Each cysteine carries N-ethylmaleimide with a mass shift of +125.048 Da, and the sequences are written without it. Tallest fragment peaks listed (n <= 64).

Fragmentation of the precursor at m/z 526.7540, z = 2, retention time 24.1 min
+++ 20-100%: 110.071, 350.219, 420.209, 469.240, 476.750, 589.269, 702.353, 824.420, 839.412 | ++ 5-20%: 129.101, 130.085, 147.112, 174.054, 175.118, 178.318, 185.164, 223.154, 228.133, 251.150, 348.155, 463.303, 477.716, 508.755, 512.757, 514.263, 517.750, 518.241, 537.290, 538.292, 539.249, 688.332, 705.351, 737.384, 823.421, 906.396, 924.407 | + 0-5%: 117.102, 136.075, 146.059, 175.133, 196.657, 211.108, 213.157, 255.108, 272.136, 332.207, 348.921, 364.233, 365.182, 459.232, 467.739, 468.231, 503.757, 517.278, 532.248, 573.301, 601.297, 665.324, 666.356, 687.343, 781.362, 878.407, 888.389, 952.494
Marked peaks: y1 = 147.112, y2 = 365.182, y4 = 539.249, y6 = 781.362, y7²⁺ = 469.240, b2 = 272.136, b4 = 514.263, b5 = 601.297, b6 = 688.332, b7 = 906.396, y1-H2O = 129.101, y1-NH3 = 130.085, y2-NH3 = 348.155, b2-NH3 = 255.108, b7-H2O = 888.389, a5 = 573.301, a7 = 878.407, precursor-H2O²⁺ = 517.750, precursor-NH3²⁺ = 518.241
Top hit: DRLESSW[Dioxidation]K (90%)
Modified residues: dioxidation on W7
Molecular formula: C44H69N13O17
Theoretical neutral mass: 1051.4934 Da
Precursor error: +0.0 ppm
Intensity explained: 24%
Cleavages seen: 6 of 7
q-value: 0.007
Taxon: Rhodotorula toruloides
Residues whose order the peaks leave open: L3-E4

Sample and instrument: Organisms in this study: Yarrowia lipolytica and Rhodotorula toruloides. The sample: strain: IFO0880; material: cells; method: label-free data-dependent acquisition, Orbitrap Fusion Lumos. The protein sample was treated with trypsin for digestion. Acquired with HCD fragmentation.